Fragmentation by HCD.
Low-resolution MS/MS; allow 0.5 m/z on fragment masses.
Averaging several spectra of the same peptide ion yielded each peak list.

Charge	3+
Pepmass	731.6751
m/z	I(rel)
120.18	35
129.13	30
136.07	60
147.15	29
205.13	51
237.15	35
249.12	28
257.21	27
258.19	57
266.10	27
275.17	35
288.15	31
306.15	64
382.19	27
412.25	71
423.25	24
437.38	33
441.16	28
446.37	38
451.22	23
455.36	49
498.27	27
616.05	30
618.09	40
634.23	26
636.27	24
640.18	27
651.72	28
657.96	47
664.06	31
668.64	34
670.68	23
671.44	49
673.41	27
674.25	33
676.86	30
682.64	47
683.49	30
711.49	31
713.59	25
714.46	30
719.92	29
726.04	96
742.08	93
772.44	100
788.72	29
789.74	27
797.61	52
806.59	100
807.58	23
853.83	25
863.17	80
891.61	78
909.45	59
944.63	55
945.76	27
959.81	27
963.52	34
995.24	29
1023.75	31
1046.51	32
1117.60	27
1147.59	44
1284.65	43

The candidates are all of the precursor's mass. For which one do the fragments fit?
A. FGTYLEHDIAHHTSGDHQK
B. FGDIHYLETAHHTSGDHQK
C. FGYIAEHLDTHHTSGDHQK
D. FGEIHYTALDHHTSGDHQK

Candidate A: FGTYLEHDIAHHTSGDHQK. Matched b and y fragment ions: 25 for A, 19 for B, 16 for C and 17 for D.

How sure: very strong
Marked peaks:
147.15  y1
275.17  y2
412.25  y3
671.44  y6
772.44  y7
909.45  y8
455.36  y8++
1046.51  y9
1117.60  y10
616.05  y11++
673.41  y12++
742.08  y13++
806.59  y14++
863.17  y15++
944.63  y16++
995.24  y17++
1023.75  y18++
205.13  b2
306.15  b3
963.52  b8
1147.59  b10
1284.65  b11
711.49  b12++
891.61  b16++
959.81  b17++
129.13  y1-H2O
257.21  y2-H2O
288.15  b3-H2O
451.22  b4-H2O
441.16  a4
726.04  parent-H2O+++
120.18  Imm-F
136.07  Imm-Y